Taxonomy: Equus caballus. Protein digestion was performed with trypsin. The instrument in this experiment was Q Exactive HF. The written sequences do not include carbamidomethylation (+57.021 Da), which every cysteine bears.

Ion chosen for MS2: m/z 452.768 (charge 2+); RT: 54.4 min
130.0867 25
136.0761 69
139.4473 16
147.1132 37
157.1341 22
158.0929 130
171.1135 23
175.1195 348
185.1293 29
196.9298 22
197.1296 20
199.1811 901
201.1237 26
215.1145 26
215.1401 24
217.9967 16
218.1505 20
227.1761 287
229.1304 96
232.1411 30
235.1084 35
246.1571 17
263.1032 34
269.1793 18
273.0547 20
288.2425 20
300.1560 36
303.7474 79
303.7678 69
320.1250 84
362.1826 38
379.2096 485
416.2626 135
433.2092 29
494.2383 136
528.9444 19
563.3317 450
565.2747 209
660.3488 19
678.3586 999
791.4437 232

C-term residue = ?
R (arginine).

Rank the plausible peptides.
LLLADFGR
How sure: 0.99

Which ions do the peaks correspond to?
157.1341 int LA-CO
158.0929 y1-NH3
175.1195 y1
185.1293 int LA
199.1811 a2
215.1145 y2-NH3
227.1761 b2
232.1411 y2
235.1084 int DF-CO
263.1032 int DF
300.1560 int LAD
320.1250 int DFG
362.1826 y3-NH3
379.2096 y3
494.2383 y4
565.2747 y5
660.3488 y6-H2O
678.3586 y6
791.4437 y7

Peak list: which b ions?
b2.